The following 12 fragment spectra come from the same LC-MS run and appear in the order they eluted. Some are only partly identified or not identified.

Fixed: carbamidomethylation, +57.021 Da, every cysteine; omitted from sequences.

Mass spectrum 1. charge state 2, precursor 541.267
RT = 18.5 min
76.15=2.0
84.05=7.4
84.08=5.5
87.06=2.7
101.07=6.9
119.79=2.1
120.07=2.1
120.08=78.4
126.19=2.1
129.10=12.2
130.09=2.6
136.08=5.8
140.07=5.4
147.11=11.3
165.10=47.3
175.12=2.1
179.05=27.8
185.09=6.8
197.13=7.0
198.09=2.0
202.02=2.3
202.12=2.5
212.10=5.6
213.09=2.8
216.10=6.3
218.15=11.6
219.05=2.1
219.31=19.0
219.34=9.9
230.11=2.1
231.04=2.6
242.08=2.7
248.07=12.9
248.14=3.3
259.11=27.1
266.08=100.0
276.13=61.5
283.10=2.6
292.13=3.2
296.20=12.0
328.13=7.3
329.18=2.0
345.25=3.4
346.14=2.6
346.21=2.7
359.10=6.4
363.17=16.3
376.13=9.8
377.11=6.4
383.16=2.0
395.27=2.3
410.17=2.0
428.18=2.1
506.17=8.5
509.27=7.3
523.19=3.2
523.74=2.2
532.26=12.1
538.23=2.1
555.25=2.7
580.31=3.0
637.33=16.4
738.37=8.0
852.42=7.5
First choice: QTNTGAYQAK
Posterior probability: 99%
Mods: none
Chemical formula: C45H72N14O17
Theoretical neutral mass: 1080.5200 Da
Cleavages seen: 8 of 9
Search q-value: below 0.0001
Protein's organism: Drosophila melanogaster
Precursor neutral mass: 1080.519 Da
Fragment ions: 84.05: imm Q-NH3 | 84.08: imm K-NH3 | 87.06: imm N | 101.07: a1 | 129.10: y1-H2O | 130.09: y1-NH3 | 136.08: imm Y | 147.11: y1 | 202.12: a2 | 212.10: b2-H2O | 213.09: b2-NH3 | 218.15: y2 | 230.11: b2 | 329.18: y3-NH3 | 346.21: y3 | 428.18: b4-NH3 | 509.27: y4 | 532.26: precursor-H2O++ | 555.25: b6-H2O | 580.31: y5 | 637.33: y6 | 738.37: y7 | 852.42: y8

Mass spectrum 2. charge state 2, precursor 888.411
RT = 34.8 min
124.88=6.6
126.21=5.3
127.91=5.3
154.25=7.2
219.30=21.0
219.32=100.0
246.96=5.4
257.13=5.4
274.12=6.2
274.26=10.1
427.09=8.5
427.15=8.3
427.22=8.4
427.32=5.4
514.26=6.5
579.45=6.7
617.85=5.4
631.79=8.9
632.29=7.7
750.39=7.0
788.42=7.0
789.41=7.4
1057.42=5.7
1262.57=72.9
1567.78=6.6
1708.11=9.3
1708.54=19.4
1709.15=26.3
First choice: TGVQQPGENDVHMHAR
Posterior probability: 60%
Other contenders: something else 40%
Precursor neutral mass: 1774.807 Da
Fragment ions: 514.26: b5 | 631.79: b12++ | 750.39: y6 | 1262.57: b12

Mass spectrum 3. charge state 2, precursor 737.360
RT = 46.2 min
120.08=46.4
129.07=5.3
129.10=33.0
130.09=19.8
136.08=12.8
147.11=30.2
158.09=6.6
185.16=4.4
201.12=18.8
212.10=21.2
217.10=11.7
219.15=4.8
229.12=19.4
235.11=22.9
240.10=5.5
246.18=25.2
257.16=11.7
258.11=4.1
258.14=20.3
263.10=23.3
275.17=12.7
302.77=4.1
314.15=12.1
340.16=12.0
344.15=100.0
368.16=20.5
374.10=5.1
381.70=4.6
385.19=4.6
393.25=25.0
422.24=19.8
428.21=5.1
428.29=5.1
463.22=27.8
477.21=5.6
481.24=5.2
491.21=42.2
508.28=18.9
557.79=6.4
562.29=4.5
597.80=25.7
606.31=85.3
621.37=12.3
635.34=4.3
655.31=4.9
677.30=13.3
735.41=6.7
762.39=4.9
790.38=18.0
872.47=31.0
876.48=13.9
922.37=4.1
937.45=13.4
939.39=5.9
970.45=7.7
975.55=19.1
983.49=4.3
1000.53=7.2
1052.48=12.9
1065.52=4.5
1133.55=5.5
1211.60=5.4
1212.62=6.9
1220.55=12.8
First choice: FDPNQHEALFQK
Posterior probability: 99%
Mods: none
Chemical formula: C67H96N18O20
Theoretical neutral mass: 1472.7048 Da
Cleavages seen: 9 of 11
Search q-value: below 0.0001
Protein's organism: Drosophila melanogaster
Precursor neutral mass: 1472.705 Da
Fragment ions: 120.08: imm F | 129.10: y1-H2O | 130.09: y1-NH3 | 147.11: y1 | 235.11: a2 | 257.16: y2-H2O | 258.14: y2-NH3 | 263.10: b2 | 275.17: y2 | 340.16: int. PNQ | 422.24: y3 | 557.79: y9++ | 597.80: y10-NH3++ | 606.31: y10++ | 655.31: b11-H2O++ | 677.30: int. PNQHEA | 735.41: y6 | 872.47: y7 | 922.37: b8-NH3 | 939.39: b8 | 983.49: y8-NH3 | 1000.53: y8 | 1052.48: b9 | 1211.60: y10

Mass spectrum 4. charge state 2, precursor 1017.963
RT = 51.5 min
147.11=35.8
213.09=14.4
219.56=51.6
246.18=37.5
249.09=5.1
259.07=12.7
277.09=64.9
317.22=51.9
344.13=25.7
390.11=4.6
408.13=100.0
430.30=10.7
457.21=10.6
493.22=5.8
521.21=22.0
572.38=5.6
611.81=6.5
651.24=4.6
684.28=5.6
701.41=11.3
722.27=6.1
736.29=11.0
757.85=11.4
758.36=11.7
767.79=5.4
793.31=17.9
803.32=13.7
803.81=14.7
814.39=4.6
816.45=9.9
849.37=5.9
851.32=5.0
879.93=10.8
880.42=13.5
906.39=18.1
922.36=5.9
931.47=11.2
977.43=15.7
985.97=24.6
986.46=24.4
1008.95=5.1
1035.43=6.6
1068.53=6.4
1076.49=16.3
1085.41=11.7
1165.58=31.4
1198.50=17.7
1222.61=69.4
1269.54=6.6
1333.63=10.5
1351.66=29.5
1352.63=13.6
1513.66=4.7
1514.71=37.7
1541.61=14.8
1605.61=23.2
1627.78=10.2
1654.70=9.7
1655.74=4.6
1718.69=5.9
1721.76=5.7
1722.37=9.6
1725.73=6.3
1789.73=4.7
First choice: M[+15.9949]EMLYEGPHDDEAAIAVK
Posterior probability: 99%
Mods: oxidation on M1
Chemical formula: C87H135N21O31S2
Theoretical neutral mass: 2033.9074 Da
Cleavages seen: 16 of 17
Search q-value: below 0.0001
Protein's organism: Drosophila melanogaster
Precursor neutral mass: 2033.911 Da
Fragment ions: 147.11: y1 | 213.09: b2-CH4SO | 246.18: y2 | 249.09: a2 | 259.07: b2-H2O | 277.09: b2 | 317.22: y3 | 344.13: b3-CH4SO | 390.11: b3-H2O | 408.13: b3 | 430.30: y4 | 457.21: b4-CH4SO | 493.22: a4 | 521.21: b4 | 572.38: y6 | 611.81: y12++ | 684.28: b5 | 701.41: y7 | 757.85: y14++ | 767.79: b13++ | 803.32: b14++ | 803.81: b14++ isotope | 814.39: y15++ | 816.45: y8 | 879.93: y16++ | 880.42: y16++ isotope | 931.47: y9 | 1008.95: precursor-H2O++ | 1068.53: y10 | 1165.58: y11 | 1222.61: y12 | 1333.63: y13-H2O | 1351.66: y13 | 1514.71: y14 | 1541.61: b14-CH4SO | 1605.61: b14 | 1627.78: y15 | 1654.70: b15-CH4SO | 1718.69: b15 | 1725.73: b16-CH4SO | 1789.73: b16

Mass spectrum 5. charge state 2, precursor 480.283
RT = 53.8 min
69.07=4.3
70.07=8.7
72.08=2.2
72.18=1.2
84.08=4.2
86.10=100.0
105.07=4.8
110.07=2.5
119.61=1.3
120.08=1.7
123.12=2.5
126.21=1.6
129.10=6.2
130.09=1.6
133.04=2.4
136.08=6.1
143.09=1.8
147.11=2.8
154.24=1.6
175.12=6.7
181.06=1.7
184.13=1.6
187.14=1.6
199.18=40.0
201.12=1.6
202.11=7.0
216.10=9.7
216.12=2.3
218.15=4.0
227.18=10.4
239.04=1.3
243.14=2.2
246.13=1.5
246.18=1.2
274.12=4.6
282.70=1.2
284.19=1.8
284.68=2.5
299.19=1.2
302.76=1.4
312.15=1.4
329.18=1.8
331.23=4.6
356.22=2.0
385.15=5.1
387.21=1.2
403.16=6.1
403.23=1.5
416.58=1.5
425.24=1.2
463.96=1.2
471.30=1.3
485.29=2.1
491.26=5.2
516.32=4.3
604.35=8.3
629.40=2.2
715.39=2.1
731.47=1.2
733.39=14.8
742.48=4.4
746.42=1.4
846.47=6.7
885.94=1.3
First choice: ILELCIAK
Posterior probability: 99%
Mods: only the fixed ones
Chemical formula: C43H78N10O12S
Theoretical neutral mass: 958.5521 Da
Cleavages seen: 7 of 7
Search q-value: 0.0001
Protein's organism: Drosophila melanogaster
Precursor neutral mass: 958.551 Da
Fragment ions: 84.08: imm K-NH3 | 86.10: imm L/I | 129.10: y1-H2O | 130.09: y1-NH3 | 133.04: imm C(cam) | 147.11: y1 | 199.18: a2 | 201.12: y2-NH3 | 218.15: y2 | 227.18: b2 | 243.14: int. LE | 246.13: int. LC-CO | 274.12: int. LC | 331.23: y3 | 356.22: b3 | 385.15: int. ELC-H2O | 387.21: int. LCI | 403.16: int. ELC | 491.26: y4 | 604.35: y5 | 715.39: y6-H2O | 733.39: y6 | 846.47: y7

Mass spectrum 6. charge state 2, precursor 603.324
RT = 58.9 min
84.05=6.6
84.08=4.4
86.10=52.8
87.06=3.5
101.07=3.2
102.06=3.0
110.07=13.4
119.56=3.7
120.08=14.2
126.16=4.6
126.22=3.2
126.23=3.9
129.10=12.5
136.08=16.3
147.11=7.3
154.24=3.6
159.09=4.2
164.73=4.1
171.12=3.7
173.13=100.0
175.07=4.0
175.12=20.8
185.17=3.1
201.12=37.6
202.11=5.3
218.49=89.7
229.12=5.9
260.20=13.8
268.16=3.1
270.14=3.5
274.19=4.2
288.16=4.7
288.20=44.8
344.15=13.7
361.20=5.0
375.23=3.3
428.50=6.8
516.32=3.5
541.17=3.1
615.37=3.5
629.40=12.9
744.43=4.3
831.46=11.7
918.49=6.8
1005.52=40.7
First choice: SLSSSDILDLR
Posterior probability: 99%
Mods: none
Chemical formula: C50H88N14O20
Theoretical neutral mass: 1204.6299 Da
Cleavages seen: 8 of 10
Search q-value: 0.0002
Protein's organism: Drosophila melanogaster
Precursor neutral mass: 1204.633 Da
Fragment ions: 86.10: imm L/I | 173.13: a2 | 175.07: int. SS | 175.12: y1 | 201.12: b2 | 229.12: int. DI | 270.14: b3-H2O | 288.16: b3 | 288.20: y2 | 516.32: y4 | 629.40: y5 | 744.43: y6 | 831.46: y7 | 918.49: y8 | 1005.52: y9

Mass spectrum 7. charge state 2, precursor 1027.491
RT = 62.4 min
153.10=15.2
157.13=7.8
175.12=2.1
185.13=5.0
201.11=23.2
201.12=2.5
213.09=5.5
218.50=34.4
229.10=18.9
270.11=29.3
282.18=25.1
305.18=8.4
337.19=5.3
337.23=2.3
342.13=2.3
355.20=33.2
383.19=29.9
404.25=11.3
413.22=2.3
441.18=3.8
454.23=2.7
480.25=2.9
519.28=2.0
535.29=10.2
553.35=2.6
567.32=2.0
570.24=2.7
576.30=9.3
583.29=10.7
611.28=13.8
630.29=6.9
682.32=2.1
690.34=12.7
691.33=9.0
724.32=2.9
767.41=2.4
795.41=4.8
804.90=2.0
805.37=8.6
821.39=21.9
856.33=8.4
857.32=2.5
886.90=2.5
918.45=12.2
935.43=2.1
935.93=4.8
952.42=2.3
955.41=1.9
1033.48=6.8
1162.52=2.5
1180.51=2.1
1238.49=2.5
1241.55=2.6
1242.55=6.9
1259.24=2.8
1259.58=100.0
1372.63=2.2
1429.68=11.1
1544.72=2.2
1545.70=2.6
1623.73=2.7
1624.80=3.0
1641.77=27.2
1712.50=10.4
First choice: ALPMPDGLPEDIDNGDVSAK
Posterior probability: 99%
Mods: none
Chemical formula: C87H140N22O33S
Theoretical neutral mass: 2052.9674 Da
Cleavages seen: 16 of 19
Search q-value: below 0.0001
Protein's organism: Drosophila melanogaster
Precursor neutral mass: 2052.967 Da
Fragment ions: 157.13: a2 | 185.13: b2 | 201.11: int. PM-CO | 201.12: y2-NH3 | 213.09: int. PD | 229.10: int. PM | 270.11: int. PDG | 282.18: b3 | 305.18: y3 | 342.13: int. PED | 383.19: int. PDGL | 404.25: y4 | 413.22: b4 | 480.25: int. PDGLP | 519.28: y5 | 570.24: int. PEDID | 576.30: y6 | 611.28: int. PMPDGL | 630.29: y12++ | 682.32: b7 | 690.34: y7 | 767.41: a8 | 795.41: b8 | 805.37: y8 | 821.39: y16++ | 886.90: y17++ | 918.45: y9 | 935.43: y18++ | 1033.48: y10 | 1162.52: y11 | 1241.55: y12-H2O | 1242.55: y12-NH3 | 1259.58: y12 | 1429.68: y14 | 1544.72: y15 | 1623.73: y16-H2O | 1641.77: y16

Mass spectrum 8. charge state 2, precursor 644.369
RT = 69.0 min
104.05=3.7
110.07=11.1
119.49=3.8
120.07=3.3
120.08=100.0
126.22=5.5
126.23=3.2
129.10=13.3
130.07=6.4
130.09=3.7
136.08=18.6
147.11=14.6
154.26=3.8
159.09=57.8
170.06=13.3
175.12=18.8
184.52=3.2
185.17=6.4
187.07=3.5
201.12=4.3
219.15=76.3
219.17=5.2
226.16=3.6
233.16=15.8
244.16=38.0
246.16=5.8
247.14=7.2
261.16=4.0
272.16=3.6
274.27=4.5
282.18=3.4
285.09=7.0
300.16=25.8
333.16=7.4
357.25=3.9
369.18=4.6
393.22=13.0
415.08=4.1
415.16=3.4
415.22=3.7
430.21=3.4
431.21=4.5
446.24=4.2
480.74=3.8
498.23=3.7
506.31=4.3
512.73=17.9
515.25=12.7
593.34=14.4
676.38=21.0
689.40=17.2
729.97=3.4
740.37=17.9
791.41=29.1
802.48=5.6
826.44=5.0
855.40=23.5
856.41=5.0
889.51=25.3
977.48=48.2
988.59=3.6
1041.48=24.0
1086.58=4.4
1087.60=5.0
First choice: ADLVSIGQFIPK
Posterior probability: 99%
Mods: none
Chemical formula: C60H98N14O17
Theoretical neutral mass: 1286.7234 Da
Cleavages seen: 8 of 11
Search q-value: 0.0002
Protein's organism: Drosophila melanogaster
Precursor neutral mass: 1286.723 Da
Fragment ions: 120.08: imm F | 129.10: y1-H2O | 130.09: y1-NH3 | 147.11: y1 | 187.07: b2 | 226.16: y2-H2O | 244.16: y2 | 272.16: a3 | 300.16: b3 | 333.16: int. GQF | 357.25: y3 | 415.22: int. DLVS | 446.24: int. IGQF | 689.40: y6 | 802.48: y7 | 889.51: y8 | 988.59: y9
Further peaks fit a co-eluting peptide: FVWDM[+15.9949]SLFAR/2 at m/z 644.31, with 175.12: y1 | 246.16: y2 | 247.14: b2 | 393.22: y3 | 506.31: y4 | 593.34: y5 | 740.37: y6 | 855.40: y7 | 1041.48: y8

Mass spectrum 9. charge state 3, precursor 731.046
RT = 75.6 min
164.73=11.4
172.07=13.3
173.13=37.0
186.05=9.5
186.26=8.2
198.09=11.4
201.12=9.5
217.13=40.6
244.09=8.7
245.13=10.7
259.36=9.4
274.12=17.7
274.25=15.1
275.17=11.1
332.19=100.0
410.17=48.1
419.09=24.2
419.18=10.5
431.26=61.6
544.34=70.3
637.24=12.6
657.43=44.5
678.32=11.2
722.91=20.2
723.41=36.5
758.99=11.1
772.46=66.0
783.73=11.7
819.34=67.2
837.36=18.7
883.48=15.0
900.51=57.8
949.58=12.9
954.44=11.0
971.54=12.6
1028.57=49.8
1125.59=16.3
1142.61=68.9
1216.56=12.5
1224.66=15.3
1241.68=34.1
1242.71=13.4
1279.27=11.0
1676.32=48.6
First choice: LCGSGFQSIVNGAQDILVGGAK
Posterior probability: 99%
Mods: only the fixed ones
Chemical formula: C94H155N27O31S
Theoretical neutral mass: 2190.1103 Da
Cleavages seen: 13 of 21
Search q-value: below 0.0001
Protein's organism: Drosophila melanogaster
Precursor neutral mass: 2190.116 Da
Fragment ions: 172.07: int. NG | 201.12: y2-NH3 | 244.09: int. QD | 274.12: b2 | 275.17: y3 | 332.19: y4 | 431.26: y5 | 544.34: y6 | 657.43: y7 | 772.46: y8 | 819.34: b8-H2O | 837.36: b8 | 883.48: y9-NH3 | 900.51: y9 | 971.54: y10 | 1028.57: y11 | 1125.59: y12-NH3 | 1142.61: y12 | 1224.66: y13-NH3 | 1241.68: y13

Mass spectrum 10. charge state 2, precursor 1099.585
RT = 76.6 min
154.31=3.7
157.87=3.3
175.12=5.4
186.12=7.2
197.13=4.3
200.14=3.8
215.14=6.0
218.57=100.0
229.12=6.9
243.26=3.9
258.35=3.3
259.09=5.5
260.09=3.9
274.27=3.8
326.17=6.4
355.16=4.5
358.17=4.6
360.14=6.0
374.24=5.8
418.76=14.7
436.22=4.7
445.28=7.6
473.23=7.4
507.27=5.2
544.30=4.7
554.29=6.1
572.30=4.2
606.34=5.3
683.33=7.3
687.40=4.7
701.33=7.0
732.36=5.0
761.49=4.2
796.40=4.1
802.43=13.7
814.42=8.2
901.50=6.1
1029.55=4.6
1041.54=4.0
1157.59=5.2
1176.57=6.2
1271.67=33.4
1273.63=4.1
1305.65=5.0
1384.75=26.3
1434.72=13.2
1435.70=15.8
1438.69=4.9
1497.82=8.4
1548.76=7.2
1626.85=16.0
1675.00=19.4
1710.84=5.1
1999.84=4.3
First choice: LTEEVELLNQQVDELANLK
Posterior probability: 99%
Mods: none
Chemical formula: C95H160N24O35
Theoretical neutral mass: 2197.1478 Da
Cleavages seen: 13 of 18
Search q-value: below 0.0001
Protein's organism: Drosophila melanogaster
Precursor neutral mass: 2197.155 Da
Fragment ions: 197.13: b2-H2O | 215.14: b2 | 229.12: int. EV | 259.09: int. EE | 326.17: b3-H2O | 360.14: int. TEE | 374.24: y3 | 445.28: y4 | 473.23: b4 | 554.29: b5-H2O | 572.30: b5 | 683.33: b6-H2O | 687.40: y6 | 701.33: b6 | 796.40: b7-H2O | 802.43: y7 | 814.42: b7 | 901.50: y8 | 1029.55: y9 | 1041.54: b9 | 1157.59: y10 | 1271.67: y11 | 1384.75: y12 | 1497.82: y13 | 1626.85: y14

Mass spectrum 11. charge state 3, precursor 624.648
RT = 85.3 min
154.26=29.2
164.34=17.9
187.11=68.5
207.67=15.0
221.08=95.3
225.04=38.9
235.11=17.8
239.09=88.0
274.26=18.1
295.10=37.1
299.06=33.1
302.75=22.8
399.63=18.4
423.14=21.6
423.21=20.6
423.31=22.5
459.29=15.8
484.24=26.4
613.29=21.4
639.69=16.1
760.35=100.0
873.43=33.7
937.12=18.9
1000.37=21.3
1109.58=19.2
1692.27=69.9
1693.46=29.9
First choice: DVDQLLESVIFESSYK
Posterior probability: 90%
Mods: none
Chemical formula: C84H130N18O30
Theoretical neutral mass: 1870.9200 Da
Cleavages seen: 4 of 15
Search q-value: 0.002
Protein's organism: Drosophila melanogaster
Precursor neutral mass: 1870.922 Da
Fragment ions: 187.11: a2 | 484.24: y4 | 613.29: y5 | 760.35: y6 | 873.43: y7

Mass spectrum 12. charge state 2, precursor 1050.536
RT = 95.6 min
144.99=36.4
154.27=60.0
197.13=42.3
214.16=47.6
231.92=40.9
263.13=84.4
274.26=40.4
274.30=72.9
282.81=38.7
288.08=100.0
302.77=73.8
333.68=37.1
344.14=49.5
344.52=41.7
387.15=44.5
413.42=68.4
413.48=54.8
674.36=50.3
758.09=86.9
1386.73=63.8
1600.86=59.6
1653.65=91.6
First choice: DGDVLDVELIDDVVDEVIK
Posterior probability: 60%
Other contenders: something else 40%
Precursor neutral mass: 2099.057 Da
Fragment ions: 288.08: b3 | 344.14: int. DVE | 387.15: b4 | 1386.73: y12 | 1600.86: y14

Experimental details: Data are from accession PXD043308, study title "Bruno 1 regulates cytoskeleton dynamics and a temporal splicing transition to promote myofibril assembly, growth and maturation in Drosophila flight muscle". The sample comes from Drosophila melanogaster. Recorded for this sample: material: flight muscle. Enzyme: trypsin. Spectra were acquired by HCD fragmentation; the instrument was Q Exactive HF.